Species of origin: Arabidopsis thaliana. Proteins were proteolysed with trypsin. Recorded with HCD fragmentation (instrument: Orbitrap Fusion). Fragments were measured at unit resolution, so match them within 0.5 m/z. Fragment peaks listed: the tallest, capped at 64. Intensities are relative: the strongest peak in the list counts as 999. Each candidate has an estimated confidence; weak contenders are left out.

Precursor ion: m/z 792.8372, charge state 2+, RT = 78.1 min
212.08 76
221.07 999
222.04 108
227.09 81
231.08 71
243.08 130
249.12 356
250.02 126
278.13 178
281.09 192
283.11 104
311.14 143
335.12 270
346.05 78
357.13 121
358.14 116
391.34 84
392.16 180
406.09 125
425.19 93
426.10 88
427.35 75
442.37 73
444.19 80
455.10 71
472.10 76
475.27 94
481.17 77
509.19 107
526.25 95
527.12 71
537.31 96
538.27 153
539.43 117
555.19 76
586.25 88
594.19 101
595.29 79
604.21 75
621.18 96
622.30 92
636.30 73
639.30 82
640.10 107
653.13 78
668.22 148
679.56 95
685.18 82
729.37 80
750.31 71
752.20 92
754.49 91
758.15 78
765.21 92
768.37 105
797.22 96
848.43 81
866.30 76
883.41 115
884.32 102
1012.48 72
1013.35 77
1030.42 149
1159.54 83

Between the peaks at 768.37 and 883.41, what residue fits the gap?
Delta = 115.04; match: aspartate (D) (residue mass 115.03).

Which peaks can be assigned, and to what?
mz,ion
221.07,y2
231.08,b2-H2O
249.12,b2
335.12,y3
392.16,y4
509.19,b4-NH3
526.25,b4
537.31,y5-H2O
555.19,y5
639.30,b5
750.31,b6-H2O
768.37,b6
866.30,b7-NH3
883.41,b7
1012.48,b8-H2O
1013.35,b8-NH3
1030.42,b8

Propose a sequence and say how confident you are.
TFYNLEDFYGNAM, 0.99

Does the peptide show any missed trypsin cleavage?
None were missed.

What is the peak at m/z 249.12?
mz=249.12; ion=b2; description=the first 2 residues (TF), charge 1+